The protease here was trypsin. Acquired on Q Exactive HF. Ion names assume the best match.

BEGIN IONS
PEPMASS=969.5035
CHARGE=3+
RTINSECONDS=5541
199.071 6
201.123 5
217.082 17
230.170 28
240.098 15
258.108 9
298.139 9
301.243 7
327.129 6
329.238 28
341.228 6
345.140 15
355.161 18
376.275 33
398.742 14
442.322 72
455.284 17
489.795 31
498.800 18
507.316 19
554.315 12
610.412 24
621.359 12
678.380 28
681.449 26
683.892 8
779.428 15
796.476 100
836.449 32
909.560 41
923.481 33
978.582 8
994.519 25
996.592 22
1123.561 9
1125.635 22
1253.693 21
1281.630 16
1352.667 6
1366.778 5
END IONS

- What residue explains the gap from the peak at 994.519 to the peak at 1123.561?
  The spacing comes out at 129.042. That corresponds to glutamate (E), residue mass 129.043.

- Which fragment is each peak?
  376.275 y1+ +K(+229.16), 507.316 y2+ +M, 621.359 y3+ +N, 678.380 y4+ +G, 779.428 y5+ +T, 836.449 y6+ +G, 923.481 y7+ +S, 994.519 y8+ +A, 1123.561 y9+ +E, 1281.630 y11+ +GT, 1352.667 y12+ +A, 329.238 b1+ +(+229.16)-V, 442.322 b2+ +I, 610.412 b4+ +PA, 681.449 b5+ +A, 796.476 b6+ +D, 909.560 b7+ +L, 996.592 b8+ +S, 1125.635 b9+ +E, 1253.693 b10+ +Q, 1366.778 b11+ +I, 978.582 b8-H2O+, 301.243 a1+, 199.071 int(SE-H2O), 201.123 int(LS), 217.082 int(SE), 240.098 int(EQ-H2O), 258.108 int(EQ), 327.129 int(SEQ-H2O), 345.140 int(SEQ), 355.161 int(PAAD), 230.170 whole tag

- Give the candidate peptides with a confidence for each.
  (+229.16)-VIPAADLSEQISTAGTEASGTGNMK(+229.16) (99%)

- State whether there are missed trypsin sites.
  None present.

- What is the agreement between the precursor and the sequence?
  The calculated value is m/z 969.5109, and the resulting error is -7.6 ppm.

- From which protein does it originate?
  Glycogen phosphorylase, muscle form (PYGM, P00489, Oryctolagus cuniculus), residues 657 to 681 (other genes whose proteins hold it: 1).